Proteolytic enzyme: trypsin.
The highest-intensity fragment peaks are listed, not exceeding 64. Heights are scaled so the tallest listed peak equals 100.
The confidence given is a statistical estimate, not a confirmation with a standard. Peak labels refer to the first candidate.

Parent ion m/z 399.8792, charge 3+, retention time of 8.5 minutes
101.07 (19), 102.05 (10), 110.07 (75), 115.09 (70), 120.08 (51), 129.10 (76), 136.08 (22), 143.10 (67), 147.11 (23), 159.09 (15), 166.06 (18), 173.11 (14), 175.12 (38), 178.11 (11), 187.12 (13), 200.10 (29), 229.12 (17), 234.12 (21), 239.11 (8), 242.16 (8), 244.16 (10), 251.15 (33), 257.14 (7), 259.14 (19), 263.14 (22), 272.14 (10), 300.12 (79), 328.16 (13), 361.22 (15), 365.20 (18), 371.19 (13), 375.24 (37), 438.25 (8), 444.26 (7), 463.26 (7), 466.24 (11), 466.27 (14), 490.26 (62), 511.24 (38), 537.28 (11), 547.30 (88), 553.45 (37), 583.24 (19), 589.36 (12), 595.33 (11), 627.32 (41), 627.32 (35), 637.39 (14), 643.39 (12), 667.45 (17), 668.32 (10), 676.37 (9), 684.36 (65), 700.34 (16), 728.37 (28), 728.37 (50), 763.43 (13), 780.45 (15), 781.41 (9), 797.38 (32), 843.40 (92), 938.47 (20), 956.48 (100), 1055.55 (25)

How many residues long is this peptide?
Number of residues: 11.

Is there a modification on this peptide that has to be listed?
Yes, deamidation on N8.

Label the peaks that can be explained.
175.12 y1, 375.24 y3, 490.26 y4, 627.32 y5, 728.37 y6, 843.40 y7, 956.48 y8, 1055.55 y9, 938.47 y8-18, 115.09 a2, 110.07 immonium H

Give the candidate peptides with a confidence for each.
1) AAVLDTHN[Deamidated]SLR, 0.99

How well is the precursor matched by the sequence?
m/z (calc) = 399.8789; error = +0.7 ppm.